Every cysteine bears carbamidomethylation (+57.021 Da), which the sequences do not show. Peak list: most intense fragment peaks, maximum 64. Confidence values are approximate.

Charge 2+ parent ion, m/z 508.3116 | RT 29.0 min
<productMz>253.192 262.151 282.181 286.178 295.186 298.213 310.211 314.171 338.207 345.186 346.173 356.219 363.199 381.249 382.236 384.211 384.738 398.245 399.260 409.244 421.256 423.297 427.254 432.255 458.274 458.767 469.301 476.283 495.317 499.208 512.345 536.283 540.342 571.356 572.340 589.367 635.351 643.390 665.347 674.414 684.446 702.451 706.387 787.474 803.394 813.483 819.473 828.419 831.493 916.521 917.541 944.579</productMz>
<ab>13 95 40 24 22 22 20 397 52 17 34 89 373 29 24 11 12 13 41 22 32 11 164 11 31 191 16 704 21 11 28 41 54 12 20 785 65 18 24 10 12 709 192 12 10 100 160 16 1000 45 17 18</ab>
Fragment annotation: 262.15 -> y2 +SR | 363.20 -> y3 +T | 476.28 -> y4 +L | 589.37 -> y5 +L | 295.19 -> y5(2+) | 702.45 -> y6 +L | 831.49 -> y7 +E | 944.58 -> y8 +L | 314.17 -> b3 +ALE | 427.25 -> b4 +L | 540.34 -> b5 +L | 345.19 -> y3-H2O | 346.17 -> y3-NH3 | 458.27 -> y4-H2O | 571.36 -> y5-H2O | 572.34 -> y5-NH3 | 684.45 -> y6-H2O | 813.48 -> y7-H2O | 409.24 -> b4-H2O | 286.18 -> a3 | 399.26 -> a4 | 512.35 -> a5 | 338.21 -> int(LEL-H2O) | 356.22 -> int(LEL) | 469.30 -> int(LELL)
Likeliest peptide: ALELLLTSR 99%
Mods: none
Monoisotopic mass: 1014.6073 Da
Error: +1.3 ppm
Intensity explained: 82%
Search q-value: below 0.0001
Protein's organism: Myxococcus xanthus
Precursor neutral mass: 1014.609 Da

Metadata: The sample comes from Myxococcus xanthus DK 1622. Experimental condition: strain: DK1622 background; material: cells. Proteolysis: trypsin. Measured on Orbitrap Exploris 480 (HCD).